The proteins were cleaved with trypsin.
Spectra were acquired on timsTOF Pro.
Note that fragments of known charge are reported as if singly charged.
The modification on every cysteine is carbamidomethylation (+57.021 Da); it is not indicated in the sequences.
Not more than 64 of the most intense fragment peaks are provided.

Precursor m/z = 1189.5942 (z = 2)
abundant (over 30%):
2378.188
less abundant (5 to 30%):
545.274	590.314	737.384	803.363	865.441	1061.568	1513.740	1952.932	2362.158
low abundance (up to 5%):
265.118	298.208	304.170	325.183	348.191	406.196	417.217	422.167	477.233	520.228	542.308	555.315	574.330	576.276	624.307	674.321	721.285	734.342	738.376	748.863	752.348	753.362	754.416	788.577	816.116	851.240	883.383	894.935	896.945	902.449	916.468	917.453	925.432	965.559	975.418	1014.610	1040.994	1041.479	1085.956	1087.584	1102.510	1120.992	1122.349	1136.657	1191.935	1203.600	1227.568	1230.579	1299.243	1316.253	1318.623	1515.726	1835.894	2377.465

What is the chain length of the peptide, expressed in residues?
It contains 19 residues.

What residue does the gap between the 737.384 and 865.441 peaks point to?
The spacing comes out at 128.057. That corresponds to glutamine (Q), residue mass 128.059.

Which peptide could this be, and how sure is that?
ALLEYFQPVSQWLEEQNQR (99%)

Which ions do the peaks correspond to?
ion	m/z
y3	417.217
y4	545.274
y5	674.321
y6	803.363
y8	1102.510
y9	1230.579
y12	1513.740
y14++	894.935
y16++	1040.994
b3	298.208
b5	590.314
b6	737.384
b7	865.441
b9	1061.568
y12-NH3++	748.863
QPV internal	325.183
LEY internal	406.196

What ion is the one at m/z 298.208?
m/z 298.208 = b3; the first 3 residues (ALL), charge 1+.